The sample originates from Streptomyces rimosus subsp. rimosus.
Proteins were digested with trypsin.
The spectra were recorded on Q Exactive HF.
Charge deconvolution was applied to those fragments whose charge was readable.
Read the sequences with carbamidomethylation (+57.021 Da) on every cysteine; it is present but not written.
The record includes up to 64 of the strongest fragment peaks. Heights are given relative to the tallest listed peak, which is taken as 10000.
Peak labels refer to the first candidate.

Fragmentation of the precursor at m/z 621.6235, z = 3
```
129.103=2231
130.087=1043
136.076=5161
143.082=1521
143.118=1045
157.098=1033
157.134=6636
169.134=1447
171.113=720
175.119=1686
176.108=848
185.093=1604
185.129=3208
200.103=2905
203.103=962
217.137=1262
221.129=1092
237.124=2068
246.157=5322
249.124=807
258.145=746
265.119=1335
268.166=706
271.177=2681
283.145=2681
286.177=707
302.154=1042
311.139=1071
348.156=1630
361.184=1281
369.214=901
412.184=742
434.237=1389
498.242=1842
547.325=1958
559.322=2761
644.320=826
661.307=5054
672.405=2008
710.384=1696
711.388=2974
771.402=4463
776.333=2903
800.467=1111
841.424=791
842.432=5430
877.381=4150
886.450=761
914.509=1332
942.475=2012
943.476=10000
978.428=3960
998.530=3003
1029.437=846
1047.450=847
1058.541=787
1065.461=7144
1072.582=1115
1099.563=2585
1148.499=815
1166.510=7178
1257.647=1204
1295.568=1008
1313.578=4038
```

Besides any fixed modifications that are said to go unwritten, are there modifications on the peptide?
Modifications to report: none.

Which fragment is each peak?
imm Y	136.076
a2	157.134
y1	175.119
int TT-18	185.093
b2	185.129
int TT	203.103
int FT-28	221.129
int TY-28	237.124
y2	246.157
int FT	249.124
int TY	265.119
b3-18	268.166
int YF-28	283.145
b3	286.177
int YF	311.139
y3	361.184
b4-18	369.214
int TYF	412.184
y4	498.242
y5	661.307
y6	776.333
y7	877.381
y8	978.428
y9-18	1047.450
y9	1065.461
y10-18	1148.499
y10	1166.510
y11-18	1295.568
y11	1313.578

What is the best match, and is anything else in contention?
ALTTYFTSTTDYHDAR
P(correct): 0.99

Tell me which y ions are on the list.
y1, y2, y3, y4, y5, y6, y7, y8, y9, y10 and y11.

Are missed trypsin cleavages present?
None.